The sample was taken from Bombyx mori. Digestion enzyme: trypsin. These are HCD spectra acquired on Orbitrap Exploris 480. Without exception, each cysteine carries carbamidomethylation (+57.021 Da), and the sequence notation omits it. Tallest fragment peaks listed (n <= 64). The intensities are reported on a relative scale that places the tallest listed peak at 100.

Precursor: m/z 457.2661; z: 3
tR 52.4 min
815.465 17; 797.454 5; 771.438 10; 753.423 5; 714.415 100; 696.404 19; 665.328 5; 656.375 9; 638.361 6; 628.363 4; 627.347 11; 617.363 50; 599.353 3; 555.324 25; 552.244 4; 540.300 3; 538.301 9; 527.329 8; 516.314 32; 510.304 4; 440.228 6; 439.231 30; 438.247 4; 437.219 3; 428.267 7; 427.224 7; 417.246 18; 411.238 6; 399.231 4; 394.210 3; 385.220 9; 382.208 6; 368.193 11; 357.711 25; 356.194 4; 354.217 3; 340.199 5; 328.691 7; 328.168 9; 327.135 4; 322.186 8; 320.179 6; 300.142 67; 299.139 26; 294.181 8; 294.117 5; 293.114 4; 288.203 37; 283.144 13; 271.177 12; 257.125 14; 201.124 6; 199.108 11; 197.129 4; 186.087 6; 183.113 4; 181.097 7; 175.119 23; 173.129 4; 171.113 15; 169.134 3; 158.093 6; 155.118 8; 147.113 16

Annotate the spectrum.
y1-NH3+ at 158.093 | internal AV at 171.113 | internal VT-CO at 173.129 | y1+ at 175.119 | internal TP-H2O at 181.097 | b2-NH3+ at 183.113 | internal AN at 186.087 | internal TP at 199.108 | internal VT at 201.124 | internal AAN at 257.125 | b3+ at 271.177 | y2+ at 288.203 | b7-NH3++ at 320.179 | b7++ at 328.691 | internal ANAV at 356.194 | y6++ at 357.711 | b4-NH3+ at 368.193 | b4+ at 385.220 | y3+ at 417.246 | b5-H2O+ at 438.247 | b5-NH3+ at 439.231 | y4+ at 516.314 | a6+ at 527.329 | b6-NH3+ at 538.301 | internal PTVEL at 540.300 | b6+ at 555.324 | y5-H2O+ at 599.353 | y5+ at 617.363 | b7-H2O+ at 638.361 | b7+ at 656.375 | y6-H2O+ at 696.404 | y6+ at 714.415 | b8+ at 753.423 | y7-H2O+ at 797.454 | y7+ at 815.465

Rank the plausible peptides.
KAANAVTPTVELR (0.99)

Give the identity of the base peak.
mz=714.415; ion=y6+; description=the last 6 residues (PTVELR), charge 1+